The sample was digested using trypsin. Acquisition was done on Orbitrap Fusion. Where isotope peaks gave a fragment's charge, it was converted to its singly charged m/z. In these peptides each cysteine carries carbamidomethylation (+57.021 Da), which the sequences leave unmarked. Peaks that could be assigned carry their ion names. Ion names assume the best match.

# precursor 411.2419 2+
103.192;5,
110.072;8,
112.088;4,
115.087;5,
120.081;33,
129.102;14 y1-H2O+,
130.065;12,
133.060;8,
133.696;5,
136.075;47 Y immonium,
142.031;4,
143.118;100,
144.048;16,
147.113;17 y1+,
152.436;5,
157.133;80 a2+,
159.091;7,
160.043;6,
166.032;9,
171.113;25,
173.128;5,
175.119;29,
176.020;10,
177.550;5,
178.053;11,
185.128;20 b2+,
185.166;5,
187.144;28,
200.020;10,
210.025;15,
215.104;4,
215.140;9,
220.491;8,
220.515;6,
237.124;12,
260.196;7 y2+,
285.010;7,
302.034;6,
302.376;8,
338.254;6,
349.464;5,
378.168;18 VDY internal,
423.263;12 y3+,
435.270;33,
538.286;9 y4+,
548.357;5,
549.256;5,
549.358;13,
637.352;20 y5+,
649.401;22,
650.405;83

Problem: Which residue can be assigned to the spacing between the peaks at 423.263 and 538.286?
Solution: Here the gap is 115.023, a match for aspartate (D) with its residue mass of 115.027.

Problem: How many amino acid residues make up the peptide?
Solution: Its length is 7 residues.

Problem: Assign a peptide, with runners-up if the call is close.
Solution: ALVDYLK (0.98)